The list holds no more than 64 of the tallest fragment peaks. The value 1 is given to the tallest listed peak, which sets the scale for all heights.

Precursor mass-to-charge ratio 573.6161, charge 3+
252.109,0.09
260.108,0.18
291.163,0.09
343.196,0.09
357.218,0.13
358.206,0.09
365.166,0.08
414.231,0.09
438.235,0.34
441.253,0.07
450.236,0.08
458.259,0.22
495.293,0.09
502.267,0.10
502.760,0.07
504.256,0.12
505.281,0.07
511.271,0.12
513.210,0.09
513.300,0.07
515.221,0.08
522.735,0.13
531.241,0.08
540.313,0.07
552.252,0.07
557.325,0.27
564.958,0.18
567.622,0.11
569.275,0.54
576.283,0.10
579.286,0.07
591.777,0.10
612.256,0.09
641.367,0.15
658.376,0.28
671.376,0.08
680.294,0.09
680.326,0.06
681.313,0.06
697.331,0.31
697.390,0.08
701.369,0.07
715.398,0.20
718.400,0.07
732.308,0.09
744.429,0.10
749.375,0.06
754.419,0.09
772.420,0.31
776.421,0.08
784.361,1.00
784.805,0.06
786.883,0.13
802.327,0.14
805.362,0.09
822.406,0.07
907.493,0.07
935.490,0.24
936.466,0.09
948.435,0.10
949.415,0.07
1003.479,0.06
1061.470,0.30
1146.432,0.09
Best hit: KDITVTGGYSQMFGSK, probability 99%
Monoisotopic mass: 1717.8345 Da
Mass error: -4.7 ppm
Matched intensity: 63%
Bonds covered: 12 of 15
Neutral mass: 1717.826 Da
Identified fragments: internal QM = 260.108; y3 = 291.163; b3 = 357.218; b7 2+ = 358.206; y4 = 438.235; b4 = 458.259; b10-H2O 2+ = 502.760; y10-NH3 2+ = 522.735; y10 2+ = 531.241; b5-NH3 = 540.313; y5-NH3 = 552.252; b5 = 557.325; parent-H2O 3+ = 567.622; y5 = 569.275; b6 = 658.376; y6-NH3 = 680.294; y6 = 697.331; b7-H2O = 697.390; b7 = 715.398; a8 = 744.429; b8-H2O = 754.419; b8 = 772.420; y7 = 784.361; b15 2+ = 786.883; a9 = 907.493; b9 = 935.490; y10 = 1061.470

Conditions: The analysed material came from Flavobacterium johnsoniae. Experimental condition: medium: CYE medium. The proteins were cleaved with trypsin. Measured on timsTOF Pro.